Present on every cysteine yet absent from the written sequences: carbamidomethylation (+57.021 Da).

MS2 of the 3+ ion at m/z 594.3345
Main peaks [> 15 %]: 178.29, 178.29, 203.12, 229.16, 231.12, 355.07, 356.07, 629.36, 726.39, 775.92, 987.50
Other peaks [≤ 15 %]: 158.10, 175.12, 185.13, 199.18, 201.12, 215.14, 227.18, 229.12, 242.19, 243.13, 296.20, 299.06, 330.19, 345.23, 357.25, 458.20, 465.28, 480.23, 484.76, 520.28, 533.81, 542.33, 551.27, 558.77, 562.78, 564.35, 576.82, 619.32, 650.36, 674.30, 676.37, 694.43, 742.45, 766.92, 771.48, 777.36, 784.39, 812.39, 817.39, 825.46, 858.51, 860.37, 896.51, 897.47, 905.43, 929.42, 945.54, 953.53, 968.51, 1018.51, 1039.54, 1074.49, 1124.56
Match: LLDNAAADLAAISGQKPL
ID confidence: 99%
Precursor mass error: +4.8 ppm | Matched intensity: 14% | Backbone bonds with an ion: 9 of 17 | Species: Escherichia coli | Neutral mass: 1779.982 Da | Cleavage: one end was not made by the enzyme
Peak labels: y2 = 229.16, y3 = 357.25, y5 = 542.33, y6 = 629.36, y7 = 742.45, b2 = 227.18, b8 = 784.39, b9 = 897.47, b10 = 968.51, b11 = 1039.54, a2 = 199.18

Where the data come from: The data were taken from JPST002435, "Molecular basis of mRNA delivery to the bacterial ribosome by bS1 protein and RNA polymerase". The origin of the sample is Escherichia coli. Recorded for this sample: fraction: peptide SEC fraction 8. Protein cleavage by trypsin. The instrument was Orbitrap Fusion Lumos, and the fragmentation method was HCD.